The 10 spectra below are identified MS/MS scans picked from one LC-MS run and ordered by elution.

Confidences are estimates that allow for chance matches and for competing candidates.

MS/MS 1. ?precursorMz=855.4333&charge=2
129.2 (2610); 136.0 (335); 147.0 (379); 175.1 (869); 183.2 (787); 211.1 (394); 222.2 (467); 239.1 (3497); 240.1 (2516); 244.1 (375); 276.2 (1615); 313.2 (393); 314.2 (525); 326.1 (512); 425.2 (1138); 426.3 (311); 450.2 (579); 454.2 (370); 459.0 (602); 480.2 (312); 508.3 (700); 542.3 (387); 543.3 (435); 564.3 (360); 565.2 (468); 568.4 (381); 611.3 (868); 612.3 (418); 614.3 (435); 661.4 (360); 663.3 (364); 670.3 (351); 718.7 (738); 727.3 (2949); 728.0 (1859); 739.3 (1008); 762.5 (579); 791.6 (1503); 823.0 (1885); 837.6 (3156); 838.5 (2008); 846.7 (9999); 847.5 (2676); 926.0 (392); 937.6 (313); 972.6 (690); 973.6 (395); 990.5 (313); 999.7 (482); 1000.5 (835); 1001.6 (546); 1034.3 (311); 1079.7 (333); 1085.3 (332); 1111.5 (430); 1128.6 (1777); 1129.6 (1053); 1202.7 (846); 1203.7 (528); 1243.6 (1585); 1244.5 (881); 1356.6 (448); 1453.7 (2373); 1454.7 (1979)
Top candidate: QKPIDQNFQSVSYR, near certain
Marked peaks: 175.1 [y1] | 425.2 [y3] | 611.3 [y5] | 739.3 [y6] | 1000.5 [y8] | 1128.6 [y9] | 1243.6 [y10] | 1356.6 [y11] | 1453.7 [y12] | 727.3 [y12 2+] | 791.6 [y13 2+] | 1111.5 [y9-NH3] | 239.1 [b2-H2O] | 450.2 [b4-NH3] | 564.3 [b5-H2O] | 326.1 [a3] | 846.7 [precursor-H2O 2+] | 136.0 [imm Y] | 426.3 [y3 isotope] | 612.3 [y5 isotope] | 1001.6 [y8 isotope] | 1129.6 [y9 isotope] | 1244.5 [y10 isotope] | 1454.7 [y12 isotope]

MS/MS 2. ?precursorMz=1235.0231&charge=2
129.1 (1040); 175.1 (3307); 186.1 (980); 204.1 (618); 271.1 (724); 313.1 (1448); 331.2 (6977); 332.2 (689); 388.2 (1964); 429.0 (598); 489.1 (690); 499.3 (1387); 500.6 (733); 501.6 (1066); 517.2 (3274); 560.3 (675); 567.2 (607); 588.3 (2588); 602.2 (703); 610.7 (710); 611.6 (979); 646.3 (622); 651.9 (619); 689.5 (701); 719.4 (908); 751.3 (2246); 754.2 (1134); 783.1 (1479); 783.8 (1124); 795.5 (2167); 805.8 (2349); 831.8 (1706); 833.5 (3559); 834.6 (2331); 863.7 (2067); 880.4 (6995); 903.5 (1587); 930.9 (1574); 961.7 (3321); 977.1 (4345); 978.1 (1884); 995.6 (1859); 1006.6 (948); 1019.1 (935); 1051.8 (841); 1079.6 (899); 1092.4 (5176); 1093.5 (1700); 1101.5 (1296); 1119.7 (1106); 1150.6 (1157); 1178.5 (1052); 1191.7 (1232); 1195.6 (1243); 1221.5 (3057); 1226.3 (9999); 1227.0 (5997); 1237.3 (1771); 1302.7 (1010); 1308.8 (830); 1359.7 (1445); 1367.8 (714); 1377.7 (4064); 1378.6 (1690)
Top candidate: SYHEAYEPDYGGGYSPSYDRR, near certain
Marked peaks: 175.1 [y1] | 331.2 [y2] | 1377.7 [y12] | 689.5 [y12 2+] | 977.1 [y17 2+] | 1191.7 [y20 2+] | 388.2 [b3] | 517.2 [b4] | 588.3 [b5] | 751.3 [b6] | 1092.4 [b9] | 930.9 [b17 2+] | 313.1 [y2-H2O] | 1359.7 [y12-H2O] | 489.1 [a4] | 560.3 [a5] | 795.5 [y14 2+ or b14 2+] | 880.4 [y7 or b7] | 1226.3 [precursor-H2O 2+] | 1093.5 [b9 isotope] | 1378.6 [y12 isotope]

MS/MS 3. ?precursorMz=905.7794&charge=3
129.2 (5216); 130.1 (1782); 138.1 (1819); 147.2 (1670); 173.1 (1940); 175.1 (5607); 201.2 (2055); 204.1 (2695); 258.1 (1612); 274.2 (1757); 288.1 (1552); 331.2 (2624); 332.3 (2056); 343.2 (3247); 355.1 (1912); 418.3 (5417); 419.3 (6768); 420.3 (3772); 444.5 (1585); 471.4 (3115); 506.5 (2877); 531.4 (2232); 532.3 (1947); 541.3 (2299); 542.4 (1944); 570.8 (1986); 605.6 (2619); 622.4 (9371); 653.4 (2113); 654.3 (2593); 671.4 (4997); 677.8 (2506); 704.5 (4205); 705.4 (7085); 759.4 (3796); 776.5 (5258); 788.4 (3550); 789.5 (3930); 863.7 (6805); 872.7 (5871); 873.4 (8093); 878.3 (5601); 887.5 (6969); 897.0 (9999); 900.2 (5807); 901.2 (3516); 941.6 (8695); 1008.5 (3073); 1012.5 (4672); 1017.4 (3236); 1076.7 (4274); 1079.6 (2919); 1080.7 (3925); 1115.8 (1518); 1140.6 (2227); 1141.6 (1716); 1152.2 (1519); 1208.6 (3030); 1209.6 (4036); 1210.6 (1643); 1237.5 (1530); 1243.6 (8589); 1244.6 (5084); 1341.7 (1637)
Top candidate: RSVPVDSAEAQSGGMPEETLENGKVK, very likely
Marked peaks: 147.2 [y1] | 1017.4 [y9] | 1243.6 [y11] | 622.4 [y11 2+] | 788.4 [y15 2+] | 759.4 [y22 3+] | 343.2 [b3] | 654.3 [b6] | 941.6 [b9] | 471.4 [b9 2+] | 1012.5 [b10] | 1140.6 [b11] | 570.8 [b11 2+] | 1341.7 [b14] | 671.4 [b14 2+] | 1209.6 [b12-H2O] | 129.2 [a1 or y1-H2O] | 900.2 [precursor-H2O 3+] | 1141.6 [b11 isotope] | 1210.6 [b12-H2O isotope] | 1244.6 [y11 isotope]

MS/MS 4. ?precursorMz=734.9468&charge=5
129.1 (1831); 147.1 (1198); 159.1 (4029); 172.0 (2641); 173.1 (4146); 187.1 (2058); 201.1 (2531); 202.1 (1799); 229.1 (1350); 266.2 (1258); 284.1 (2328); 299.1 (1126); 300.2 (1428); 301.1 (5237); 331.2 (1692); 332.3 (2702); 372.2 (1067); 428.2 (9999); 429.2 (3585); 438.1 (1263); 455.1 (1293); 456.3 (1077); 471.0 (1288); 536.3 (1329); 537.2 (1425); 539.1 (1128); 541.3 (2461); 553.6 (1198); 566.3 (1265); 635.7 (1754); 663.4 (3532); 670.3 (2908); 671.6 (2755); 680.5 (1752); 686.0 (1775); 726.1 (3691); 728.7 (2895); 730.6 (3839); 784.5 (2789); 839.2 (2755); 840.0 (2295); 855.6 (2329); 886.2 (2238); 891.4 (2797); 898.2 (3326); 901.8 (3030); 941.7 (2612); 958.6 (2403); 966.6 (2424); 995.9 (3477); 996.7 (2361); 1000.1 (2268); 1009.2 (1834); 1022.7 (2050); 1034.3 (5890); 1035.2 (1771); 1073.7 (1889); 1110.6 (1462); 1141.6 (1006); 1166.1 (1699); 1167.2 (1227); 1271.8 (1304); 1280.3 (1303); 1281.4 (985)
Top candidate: NGEATVNGEENGAHAINNHSKPMEIDGDVEIPPSK, very likely
Marked peaks: 147.1 [y1] | 331.2 [y3] | 428.2 [y4] | 541.3 [y5] | 670.3 [y6] | 1110.6 [y20 2+] | 995.9 [y28 3+] | 172.0 [b2] | 301.1 [b3] | 372.2 [b4] | 840.0 [b17 2+] | 1009.2 [b20 2+] | 129.1 [y1-H2O] | 284.1 [b3-NH3] | 455.1 [b5-H2O] | 1000.1 [b20-H2O 2+] | 429.2 [y4 isotope]

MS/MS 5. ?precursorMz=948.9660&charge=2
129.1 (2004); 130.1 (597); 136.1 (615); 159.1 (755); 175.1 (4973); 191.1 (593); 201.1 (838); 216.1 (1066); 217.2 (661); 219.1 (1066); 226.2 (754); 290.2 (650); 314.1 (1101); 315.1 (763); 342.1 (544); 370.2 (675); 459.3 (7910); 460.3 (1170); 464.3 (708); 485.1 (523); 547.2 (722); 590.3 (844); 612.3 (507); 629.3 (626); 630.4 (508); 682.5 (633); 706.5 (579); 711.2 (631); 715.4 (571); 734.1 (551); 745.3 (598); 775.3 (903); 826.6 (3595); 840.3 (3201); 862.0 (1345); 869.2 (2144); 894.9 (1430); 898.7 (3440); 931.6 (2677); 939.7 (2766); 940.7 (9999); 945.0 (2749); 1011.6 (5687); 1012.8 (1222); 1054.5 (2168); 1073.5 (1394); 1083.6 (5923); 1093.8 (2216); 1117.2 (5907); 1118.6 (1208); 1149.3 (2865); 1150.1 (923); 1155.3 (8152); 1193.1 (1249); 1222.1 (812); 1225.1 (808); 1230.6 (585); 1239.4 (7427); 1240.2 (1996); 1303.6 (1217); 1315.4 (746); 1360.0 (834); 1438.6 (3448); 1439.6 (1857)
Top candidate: MLGNGRLEAMCFDGVKR, very likely
Marked peaks: 175.1 [y1] | 459.3 [y4] | 629.3 [b6] | 1073.5 [b10] | 1438.6 [b13] | 862.0 [b16 2+] | 612.3 [b6-NH3] | 939.7 [precursor-H2O 2+] | 460.3 [y4 isotope] | 1439.6 [b13 isotope]

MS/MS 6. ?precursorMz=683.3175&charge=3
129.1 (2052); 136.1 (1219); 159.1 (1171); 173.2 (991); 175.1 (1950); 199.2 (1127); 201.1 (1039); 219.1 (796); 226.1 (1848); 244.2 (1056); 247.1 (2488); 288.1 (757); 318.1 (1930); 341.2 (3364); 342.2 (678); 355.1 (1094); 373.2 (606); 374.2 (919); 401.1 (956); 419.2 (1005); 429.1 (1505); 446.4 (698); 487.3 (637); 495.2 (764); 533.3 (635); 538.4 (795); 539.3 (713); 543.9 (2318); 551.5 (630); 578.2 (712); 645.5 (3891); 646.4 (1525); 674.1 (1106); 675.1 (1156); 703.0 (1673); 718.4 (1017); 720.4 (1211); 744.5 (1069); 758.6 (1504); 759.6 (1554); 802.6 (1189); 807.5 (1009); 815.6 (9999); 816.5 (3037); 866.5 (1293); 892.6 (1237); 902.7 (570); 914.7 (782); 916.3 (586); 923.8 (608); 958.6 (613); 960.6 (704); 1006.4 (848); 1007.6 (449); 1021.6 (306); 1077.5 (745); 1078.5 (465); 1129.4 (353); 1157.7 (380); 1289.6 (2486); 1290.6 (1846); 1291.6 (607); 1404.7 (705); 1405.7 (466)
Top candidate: MDATPQDPDADFQELAKR, near certain
Marked peaks: 175.1 [y1] | 374.2 [y3] | 487.3 [y4] | 244.2 [y4 2+] | 744.5 [y6] | 446.4 [y7 2+] | 1006.4 [y8] | 1077.5 [y9] | 1289.6 [y11] | 645.5 [y11 2+] | 1404.7 [y12] | 703.0 [y12 2+] | 815.6 [y14 2+] | 543.9 [y14 3+] | 247.1 [b2] | 318.1 [b3] | 419.2 [b4] | 892.6 [y16-H2O 2+] | 401.1 [b4-H2O] | 219.1 [a2] | 1007.6 [y8 isotope] | 1078.5 [y9 isotope] | 1290.6 [y11 isotope] | 1405.7 [y12 isotope]

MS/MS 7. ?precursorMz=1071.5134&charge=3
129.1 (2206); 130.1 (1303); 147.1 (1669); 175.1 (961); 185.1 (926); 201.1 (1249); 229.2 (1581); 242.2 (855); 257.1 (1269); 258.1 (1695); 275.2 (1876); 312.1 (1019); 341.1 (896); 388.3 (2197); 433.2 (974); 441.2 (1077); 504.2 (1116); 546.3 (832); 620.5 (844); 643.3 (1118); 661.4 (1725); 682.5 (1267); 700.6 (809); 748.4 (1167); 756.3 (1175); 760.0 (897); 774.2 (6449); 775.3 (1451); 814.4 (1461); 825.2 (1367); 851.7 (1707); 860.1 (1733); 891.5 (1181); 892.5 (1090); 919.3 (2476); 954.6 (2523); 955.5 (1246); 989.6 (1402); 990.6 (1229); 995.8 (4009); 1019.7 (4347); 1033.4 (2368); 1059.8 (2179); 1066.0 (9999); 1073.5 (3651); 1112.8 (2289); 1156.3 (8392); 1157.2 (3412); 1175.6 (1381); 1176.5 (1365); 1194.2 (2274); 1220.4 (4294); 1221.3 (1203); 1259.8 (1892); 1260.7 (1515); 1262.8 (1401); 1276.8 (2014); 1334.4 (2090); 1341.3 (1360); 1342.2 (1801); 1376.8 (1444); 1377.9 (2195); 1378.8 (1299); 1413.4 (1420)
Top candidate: DLTESDLKSADMGMATPSSSVERDSTILQK, very likely
Marked peaks: 147.1 [y1] | 275.2 [y2] | 388.3 [y3] | 860.1 [y16 2+] | 1019.7 [y19 2+] | 1112.8 [y21 2+] | 1156.3 [y22 2+] | 1220.4 [y23 2+] | 1276.8 [y24 2+] | 1334.4 [y25 2+] | 1377.9 [y26 2+] | 995.8 [y28 3+] | 1033.4 [y29 3+] | 229.2 [b2] | 546.3 [b5] | 661.4 [b6] | 989.6 [b9] | 1175.6 [b11] | 682.5 [b13 2+] | 1262.8 [b24 2+] | 1413.4 [b27 2+] | 129.1 [y1-H2O] | 257.1 [y2-H2O] | 258.1 [y2-NH3] | 312.1 [b3-H2O] | 441.2 [b4-H2O] | 643.3 [b6-H2O] | 756.3 [b7-H2O] | 201.1 [a2] | 774.2 [b7 or y14 2+] | 851.7 [y24 3+ or y16-NH3 2+]

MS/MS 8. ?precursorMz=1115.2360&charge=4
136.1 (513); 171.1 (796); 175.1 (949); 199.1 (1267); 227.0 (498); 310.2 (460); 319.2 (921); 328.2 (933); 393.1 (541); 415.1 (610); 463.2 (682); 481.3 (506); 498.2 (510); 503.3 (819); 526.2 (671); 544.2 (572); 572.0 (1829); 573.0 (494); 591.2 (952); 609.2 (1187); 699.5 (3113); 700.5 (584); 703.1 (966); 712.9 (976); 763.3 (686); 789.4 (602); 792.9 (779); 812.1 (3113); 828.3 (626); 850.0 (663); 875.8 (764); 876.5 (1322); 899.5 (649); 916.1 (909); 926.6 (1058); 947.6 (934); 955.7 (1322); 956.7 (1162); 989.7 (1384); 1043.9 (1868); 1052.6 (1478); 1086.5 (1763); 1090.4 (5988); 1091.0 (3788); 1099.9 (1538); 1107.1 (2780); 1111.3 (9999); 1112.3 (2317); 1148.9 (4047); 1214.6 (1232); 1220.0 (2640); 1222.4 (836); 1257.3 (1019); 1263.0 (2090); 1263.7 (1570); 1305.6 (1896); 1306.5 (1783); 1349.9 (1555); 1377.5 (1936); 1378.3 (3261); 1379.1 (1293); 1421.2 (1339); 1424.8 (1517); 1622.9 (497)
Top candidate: TPESEEENVEWETNRDDSDNGDINYDYVHELSLEMKR, very likely
Marked peaks: 175.1 [y1] | 763.3 [y6] | 876.5 [y7] | 503.3 [y8 2+] | 572.0 [y9 2+] | 703.1 [y11 2+] | 955.7 [y15 2+] | 1257.3 [y21 2+] | 1043.9 [y26 3+] | 1148.9 [y28 3+] | 1220.0 [y30 3+] | 1263.0 [y31 3+] | 199.1 [b2] | 328.2 [b3] | 415.1 [b4] | 544.2 [b5] | 916.1 [b15 2+] | 310.2 [b3-H2O] | 526.2 [b5-H2O] | 171.1 [a2] | 1305.6 [y22-H2O 2+ or y32 3+] | 136.1 [imm Y]

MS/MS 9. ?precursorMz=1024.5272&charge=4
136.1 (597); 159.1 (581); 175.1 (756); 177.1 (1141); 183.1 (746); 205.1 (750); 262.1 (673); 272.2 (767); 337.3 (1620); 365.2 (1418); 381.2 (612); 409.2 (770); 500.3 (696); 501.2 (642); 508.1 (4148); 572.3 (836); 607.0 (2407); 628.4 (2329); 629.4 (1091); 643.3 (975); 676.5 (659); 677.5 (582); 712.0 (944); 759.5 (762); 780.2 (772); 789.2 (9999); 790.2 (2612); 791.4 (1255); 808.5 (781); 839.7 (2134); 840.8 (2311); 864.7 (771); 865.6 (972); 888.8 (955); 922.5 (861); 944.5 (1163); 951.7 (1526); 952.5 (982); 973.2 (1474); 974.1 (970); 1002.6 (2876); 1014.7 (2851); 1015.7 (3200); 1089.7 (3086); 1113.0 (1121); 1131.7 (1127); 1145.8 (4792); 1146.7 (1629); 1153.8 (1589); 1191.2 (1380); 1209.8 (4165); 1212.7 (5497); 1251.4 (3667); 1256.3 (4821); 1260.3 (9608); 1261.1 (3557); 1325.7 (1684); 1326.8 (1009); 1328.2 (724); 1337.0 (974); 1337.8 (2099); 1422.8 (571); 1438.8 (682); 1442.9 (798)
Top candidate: RVEDESLDNTWLNRTDTMIQTPGPLPTPQLTSTVLR, very likely
Marked peaks: 175.1 [y1] | 676.5 [y6] | 1014.7 [y9] | 508.1 [y9 2+] | 1212.7 [y11] | 607.0 [y11 2+] | 1325.7 [y12] | 1422.8 [y13] | 712.0 [y13 2+] | 839.7 [y16 2+] | 500.3 [b4] | 944.5 [b8] | 973.2 [b16 2+] | 1145.8 [b19 2+] | 1209.8 [b20 2+] | 1260.3 [b21 2+] | 840.8 [b21 3+] | 1337.0 [b23 2+] | 1251.4 [b21-H2O 2+] | 1328.2 [b23-H2O 2+] | 789.2 [y7 or y15 2+] | 159.1 [imm W] | 1326.8 [y12 isotope]

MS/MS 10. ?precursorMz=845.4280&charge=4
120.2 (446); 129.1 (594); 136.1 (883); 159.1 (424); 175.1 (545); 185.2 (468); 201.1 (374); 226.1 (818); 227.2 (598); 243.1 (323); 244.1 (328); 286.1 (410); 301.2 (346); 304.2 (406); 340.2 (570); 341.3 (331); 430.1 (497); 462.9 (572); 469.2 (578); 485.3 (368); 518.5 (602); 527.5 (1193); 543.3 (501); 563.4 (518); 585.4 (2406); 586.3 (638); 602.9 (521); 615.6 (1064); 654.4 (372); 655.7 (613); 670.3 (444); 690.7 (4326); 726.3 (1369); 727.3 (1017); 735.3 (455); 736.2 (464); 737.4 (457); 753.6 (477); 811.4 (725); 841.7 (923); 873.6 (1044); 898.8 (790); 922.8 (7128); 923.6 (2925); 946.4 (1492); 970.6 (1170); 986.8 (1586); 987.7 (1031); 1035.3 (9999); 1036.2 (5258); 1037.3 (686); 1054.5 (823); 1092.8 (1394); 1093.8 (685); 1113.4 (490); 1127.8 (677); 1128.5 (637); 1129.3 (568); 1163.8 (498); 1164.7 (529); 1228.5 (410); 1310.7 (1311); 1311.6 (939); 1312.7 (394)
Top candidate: QRNSVPELEAADPGAPSSGPVDLFRELLEER, very likely
Marked peaks: 175.1 [y1] | 304.2 [y2] | 602.9 [y9 2+] | 922.8 [y16 2+] | 615.6 [y16 3+] | 986.8 [y18 2+] | 1035.3 [y19 2+] | 690.7 [y19 3+] | 1092.8 [y20 2+] | 1163.8 [y22 2+] | 1228.5 [y23 2+] | 585.4 [b5] | 811.4 [b7] | 462.9 [b8 2+] | 527.5 [b9 2+] | 1310.7 [b12] | 286.1 [y2-H2O] | 469.2 [b4-NH3] | 120.2 [imm F] | 586.3 [b5 isotope] | 1311.6 [b12 isotope]

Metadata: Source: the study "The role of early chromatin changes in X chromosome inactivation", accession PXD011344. Sample source (organism): Mus musculus. Recorded for this sample: strain: TX1072 female embryonic stem cell line or derived clone; material: embryonic stem cell nuclear extract; extract: anti-FLAG immunoprecipitation, on-bead digest. Proteolytic enzyme: trypsin. Instrument: Orbitrap Fusion (fragmentation by HCD). Low-resolution MS/MS; allow 0.5 m/z on fragment masses.